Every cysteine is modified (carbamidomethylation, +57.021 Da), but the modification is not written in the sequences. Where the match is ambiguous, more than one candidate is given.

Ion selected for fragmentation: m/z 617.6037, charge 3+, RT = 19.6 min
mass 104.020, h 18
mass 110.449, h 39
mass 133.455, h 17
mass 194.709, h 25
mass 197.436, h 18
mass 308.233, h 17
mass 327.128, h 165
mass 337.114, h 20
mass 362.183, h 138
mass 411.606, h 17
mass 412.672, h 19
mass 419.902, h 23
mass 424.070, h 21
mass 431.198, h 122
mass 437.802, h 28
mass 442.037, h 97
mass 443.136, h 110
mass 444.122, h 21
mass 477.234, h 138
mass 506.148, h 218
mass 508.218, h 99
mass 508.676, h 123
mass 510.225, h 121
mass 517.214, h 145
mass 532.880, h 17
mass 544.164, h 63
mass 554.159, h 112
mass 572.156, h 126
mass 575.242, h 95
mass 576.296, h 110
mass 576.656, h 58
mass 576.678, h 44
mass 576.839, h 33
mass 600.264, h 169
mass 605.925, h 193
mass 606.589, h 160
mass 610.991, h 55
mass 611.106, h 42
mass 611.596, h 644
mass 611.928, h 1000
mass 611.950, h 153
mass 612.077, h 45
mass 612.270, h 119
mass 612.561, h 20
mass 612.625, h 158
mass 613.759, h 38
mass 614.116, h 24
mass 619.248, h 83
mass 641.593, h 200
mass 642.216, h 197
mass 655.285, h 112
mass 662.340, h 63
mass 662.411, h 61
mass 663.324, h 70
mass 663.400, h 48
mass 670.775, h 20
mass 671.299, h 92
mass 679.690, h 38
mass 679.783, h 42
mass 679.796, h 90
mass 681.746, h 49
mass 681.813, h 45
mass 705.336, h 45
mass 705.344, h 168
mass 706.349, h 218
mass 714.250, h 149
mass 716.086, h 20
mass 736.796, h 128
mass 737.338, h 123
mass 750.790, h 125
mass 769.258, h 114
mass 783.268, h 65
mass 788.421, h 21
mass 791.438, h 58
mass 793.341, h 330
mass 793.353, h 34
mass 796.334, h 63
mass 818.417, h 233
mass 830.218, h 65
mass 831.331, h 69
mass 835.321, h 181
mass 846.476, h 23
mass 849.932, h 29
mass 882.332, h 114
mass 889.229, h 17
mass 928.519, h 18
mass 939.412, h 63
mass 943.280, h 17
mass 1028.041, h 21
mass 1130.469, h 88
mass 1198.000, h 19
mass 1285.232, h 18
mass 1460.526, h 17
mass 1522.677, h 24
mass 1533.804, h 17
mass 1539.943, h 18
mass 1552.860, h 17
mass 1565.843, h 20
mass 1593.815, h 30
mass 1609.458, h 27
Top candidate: QHLNCY[Phospho]HLEEGGVSK
Confidence in the match: probable
Molecular formula: C75H116N23O28PS | Precursor error: +4.0 ppm | Explained intensity: 33% | Bonds covered: 6 of 14 | Protein match: Zinc finger protein 131 (ZNF131, P52739) | Protein positions: 305-319 | Species: Homo sapiens | Neutral mass: 1849.789 Da | Order not shown by the fragments: Q1-H2, C5-H7, E10-K15
Explained peaks: b3-NH3 (362.18), b7-NH3++ (508.68), y6 (576.30), precursor-H2O+++ (611.60), precursor-NH3+++ (611.93), y11-H2O++ (670.78), y11++ (679.78), y7 (705.34), y12++ (736.80), b12-H2O++ (750.79), y13++ (793.34), y8 (818.42)

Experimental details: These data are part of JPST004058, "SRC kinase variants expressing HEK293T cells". Origin (species): Homo sapiens. Sample conditions: strain: HEK293T; material: cell lysate; extract: TiO2 phosphopeptide enrichment. The proteins underwent trypsin digestion.